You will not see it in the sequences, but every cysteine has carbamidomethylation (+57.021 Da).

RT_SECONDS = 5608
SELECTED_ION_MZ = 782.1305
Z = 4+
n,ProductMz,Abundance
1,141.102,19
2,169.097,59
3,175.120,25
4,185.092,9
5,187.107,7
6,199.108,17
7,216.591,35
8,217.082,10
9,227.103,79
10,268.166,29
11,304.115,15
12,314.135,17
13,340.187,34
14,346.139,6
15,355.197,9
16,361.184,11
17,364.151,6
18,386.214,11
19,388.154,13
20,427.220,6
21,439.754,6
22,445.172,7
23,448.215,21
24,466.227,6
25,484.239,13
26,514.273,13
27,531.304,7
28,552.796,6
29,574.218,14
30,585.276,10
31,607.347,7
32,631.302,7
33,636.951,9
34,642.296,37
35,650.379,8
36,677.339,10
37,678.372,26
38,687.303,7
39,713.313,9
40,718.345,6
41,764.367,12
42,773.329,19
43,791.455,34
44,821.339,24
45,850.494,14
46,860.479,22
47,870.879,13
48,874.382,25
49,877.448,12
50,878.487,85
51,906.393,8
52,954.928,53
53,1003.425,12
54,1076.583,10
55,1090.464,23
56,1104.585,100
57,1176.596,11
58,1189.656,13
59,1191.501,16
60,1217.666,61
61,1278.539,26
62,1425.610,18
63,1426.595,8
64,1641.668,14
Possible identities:
- FRLNFLSPELPAVSEFSTSETMGHSADR	99%
Mods: none
Calculated monoisotopic mass: 3124.4924 Da
Error: +0.2 ppm
Matched intensity: 85%
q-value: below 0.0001
Protein's organism: Bos taurus
Stretches of unproven order: F1-N4, P8-E9, S14-E15, A26-D27
Assigned peaks:
internal PA-CO 141.10
internal PA 169.10
y1 175.12
internal SP 185.09
internal VS 187.11
internal PE-CO 199.11
internal SE 217.08
internal PE 227.10
internal PAV 268.17
internal SPE 314.14
internal PEL 340.19
internal SEF-H2O 346.14
internal PAVS 355.20
y3 361.18
internal SEF 364.15
internal LSPE 427.22
b7²⁺ 439.75
y4 448.22
internal PAVSE 484.24
b4-NH3 514.27
b4 531.30
b9²⁺ 552.80
y5 585.28
internal PELPAV 607.35
y18³⁺ 636.95
y6 642.30
a5 650.38
b5 678.37
y13²⁺ 713.31
y7 773.33
b6 791.46
y15²⁺ 821.34
a7 850.49
b7-H2O 860.48
y16²⁺ 870.88
y8 874.38
b7 878.49
y17²⁺ 906.39
y18²⁺ 954.93
y9 1003.43
a9 1076.58
y10 1090.46
b9 1104.59
y11 1191.50
b10 1217.67
y12 1278.54
y13 1425.61
y15 1641.67

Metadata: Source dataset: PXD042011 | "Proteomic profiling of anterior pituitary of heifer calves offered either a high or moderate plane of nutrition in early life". Material from Bos taurus was analysed. Recorded for this sample: material: anterior pituitary; time: 21 weeks of age. Digestion: trypsin. Acquired on Q Exactive HF with HCD.